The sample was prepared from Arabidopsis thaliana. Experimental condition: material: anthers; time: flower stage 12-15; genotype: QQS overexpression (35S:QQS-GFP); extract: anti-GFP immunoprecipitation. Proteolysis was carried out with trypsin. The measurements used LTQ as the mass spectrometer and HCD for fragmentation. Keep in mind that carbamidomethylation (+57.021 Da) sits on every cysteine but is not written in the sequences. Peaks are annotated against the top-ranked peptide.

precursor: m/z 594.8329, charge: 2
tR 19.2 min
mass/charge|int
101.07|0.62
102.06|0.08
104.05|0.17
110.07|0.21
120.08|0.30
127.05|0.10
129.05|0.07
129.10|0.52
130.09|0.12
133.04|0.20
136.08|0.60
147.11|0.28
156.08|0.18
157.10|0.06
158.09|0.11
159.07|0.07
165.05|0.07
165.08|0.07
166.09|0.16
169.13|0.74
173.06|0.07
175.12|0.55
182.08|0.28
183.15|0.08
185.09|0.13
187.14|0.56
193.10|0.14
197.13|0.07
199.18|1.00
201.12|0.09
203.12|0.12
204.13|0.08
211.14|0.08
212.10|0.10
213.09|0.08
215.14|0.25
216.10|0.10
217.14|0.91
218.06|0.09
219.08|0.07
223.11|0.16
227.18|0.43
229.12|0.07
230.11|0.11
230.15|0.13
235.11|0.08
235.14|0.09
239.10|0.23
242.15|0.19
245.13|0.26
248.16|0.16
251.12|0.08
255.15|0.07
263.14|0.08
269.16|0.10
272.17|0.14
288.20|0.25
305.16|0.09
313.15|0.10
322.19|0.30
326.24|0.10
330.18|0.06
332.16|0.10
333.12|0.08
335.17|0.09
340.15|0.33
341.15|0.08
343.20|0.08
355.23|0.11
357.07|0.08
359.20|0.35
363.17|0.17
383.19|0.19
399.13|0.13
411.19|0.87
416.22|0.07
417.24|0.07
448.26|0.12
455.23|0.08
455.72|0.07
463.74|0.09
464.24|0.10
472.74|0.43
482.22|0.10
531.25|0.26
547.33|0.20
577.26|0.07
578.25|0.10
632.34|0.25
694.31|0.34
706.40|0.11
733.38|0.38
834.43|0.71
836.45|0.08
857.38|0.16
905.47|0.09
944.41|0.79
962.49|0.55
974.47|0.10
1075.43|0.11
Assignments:
y1+	175.12
y2+	288.20
y5+	632.34
y6+	733.38
y7+	834.43
y8+	962.49
b2+	227.18
b3+	355.23
y1-NH3+	158.09
y8-H2O++	472.74
a2+	199.18
int LQT	343.20
imm Q	101.07
imm E	102.06
Call: LLQTTTNELR
Certainty: firm
Mods: none; Precursor error: +0.2 ppm; Intensity explained: 27%; Bonds covered: 6 of 9; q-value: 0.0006; Observed mass: 1187.651 Da; Stretches of unproven order: T6-E8